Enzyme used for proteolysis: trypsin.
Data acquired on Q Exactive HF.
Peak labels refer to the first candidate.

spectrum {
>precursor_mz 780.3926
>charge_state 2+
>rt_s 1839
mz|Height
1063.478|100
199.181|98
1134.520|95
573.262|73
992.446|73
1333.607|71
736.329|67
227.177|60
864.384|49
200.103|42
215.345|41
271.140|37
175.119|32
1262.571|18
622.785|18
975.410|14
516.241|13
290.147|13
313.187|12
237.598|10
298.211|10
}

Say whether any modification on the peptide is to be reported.
No modifications to list.

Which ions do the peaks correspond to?
y1 +R (175.119); y2 +D (290.147); y4 +PE (516.241); y5 +G (573.262); y6 +Y (736.329); y7 +Q (864.384); y8 +Q (992.446); y9 +A (1063.478); y10 +A (1134.520); y11 +Q (1262.571); y12 +A (1333.607); b2 +LI (227.177); b3 +A (298.211); y8-NH3 (975.410); y11-H2O^2+ (622.785); a2 (199.181); internal-AQ (200.103); internal-AQA (271.140); internal-IAQ (313.187)

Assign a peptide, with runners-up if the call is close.
LIAQAAQQYGPEDR
Posterior probability: 99%
Runners-up: none found